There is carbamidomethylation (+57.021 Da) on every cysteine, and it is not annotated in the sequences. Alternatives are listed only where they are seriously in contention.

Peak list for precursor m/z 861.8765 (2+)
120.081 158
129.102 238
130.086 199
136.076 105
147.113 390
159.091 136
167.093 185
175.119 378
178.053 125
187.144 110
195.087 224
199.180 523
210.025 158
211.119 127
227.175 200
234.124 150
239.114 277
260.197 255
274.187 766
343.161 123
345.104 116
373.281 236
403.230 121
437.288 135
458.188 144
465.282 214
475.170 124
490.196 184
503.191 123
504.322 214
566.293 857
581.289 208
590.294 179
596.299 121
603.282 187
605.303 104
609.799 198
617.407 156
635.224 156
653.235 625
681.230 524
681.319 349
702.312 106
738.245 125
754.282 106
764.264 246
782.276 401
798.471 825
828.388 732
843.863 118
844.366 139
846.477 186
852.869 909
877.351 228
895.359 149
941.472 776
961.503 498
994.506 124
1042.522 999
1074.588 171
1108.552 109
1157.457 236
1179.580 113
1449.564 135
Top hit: (pyro)-QMEDGHTLFDYEVR [almost certain]
Modifications: cyclisation to pyroglutamate on the N-terminus | Calculated monoisotopic mass: 1721.7355 Da | Precursor mass error: +1.7 ppm | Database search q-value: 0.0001 | Protein match: E3 ubiquitin-protein ligase UHRF1 (UHRF1, Q96T88) | Protein positions: 51-64 | Taxon: Homo sapiens | Neutral mass: 1721.738 Da
Annotation: 120.081 = imm F, 136.076 = imm Y, 167.093 = int. GH-CO, 175.119 = y_1, 195.087 = int. GH, 211.119 = int. HT-CO, 239.114 = int. HT, 274.187 = y_2, 403.230 = y_3, 566.293 = y_4, 581.289 = y_9-H2O++, 590.294 = y_9++, 609.799 = y_10-H2O++, 653.235 = a_6, 681.230 = b_6, 681.319 = y_5, 754.282 = a_7, 764.264 = b_7-H2O, 782.276 = b_7, 828.388 = y_6, 852.869 = p-H2O++, 877.351 = b_8-H2O, 895.359 = b_8, 941.472 = y_7, 1042.522 = y_8, 1157.457 = b_10, 1179.580 = y_9, 1449.564 = b_12

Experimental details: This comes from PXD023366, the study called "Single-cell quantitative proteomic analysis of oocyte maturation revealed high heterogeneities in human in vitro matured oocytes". The sample was prepared from Homo sapiens. The sample: material: oocyte (single cell); time: germinal vesicle stage; treatment: none (immature). Digested with trypsin. Fragmentation by HCD; spectra measured on Q Exactive HF.